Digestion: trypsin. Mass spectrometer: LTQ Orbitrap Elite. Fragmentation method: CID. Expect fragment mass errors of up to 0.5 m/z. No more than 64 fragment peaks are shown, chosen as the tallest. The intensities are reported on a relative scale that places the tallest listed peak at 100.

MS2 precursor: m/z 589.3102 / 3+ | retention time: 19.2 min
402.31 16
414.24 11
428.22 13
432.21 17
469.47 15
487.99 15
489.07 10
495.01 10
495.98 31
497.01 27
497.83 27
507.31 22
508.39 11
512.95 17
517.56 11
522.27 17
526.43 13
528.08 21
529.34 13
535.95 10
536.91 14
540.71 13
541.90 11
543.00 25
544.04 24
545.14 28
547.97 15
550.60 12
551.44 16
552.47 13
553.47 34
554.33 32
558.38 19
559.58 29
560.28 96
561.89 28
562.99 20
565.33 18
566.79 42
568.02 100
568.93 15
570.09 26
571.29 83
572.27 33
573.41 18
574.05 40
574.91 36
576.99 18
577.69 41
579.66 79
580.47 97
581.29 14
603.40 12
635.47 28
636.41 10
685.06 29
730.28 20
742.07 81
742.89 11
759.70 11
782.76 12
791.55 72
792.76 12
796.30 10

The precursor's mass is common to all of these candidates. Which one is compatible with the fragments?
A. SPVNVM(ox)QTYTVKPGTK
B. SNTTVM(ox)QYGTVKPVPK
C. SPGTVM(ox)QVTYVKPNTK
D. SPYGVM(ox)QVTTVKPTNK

A, i.e. SPVNVM(ox)QTYTVKPGTK. The b and y ions that match come to 10 for A, 4 for B, 2 for C and 2 for D.

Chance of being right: 99%
Fragment matches:
y4	402.31
y9(2+)	497.83
y10(2+)	561.89
y11(2+)	635.47
y12(2+)	685.06
y13(2+)	742.07
y14(2+)	791.55
b10-18(2+) or y15(3+)	560.28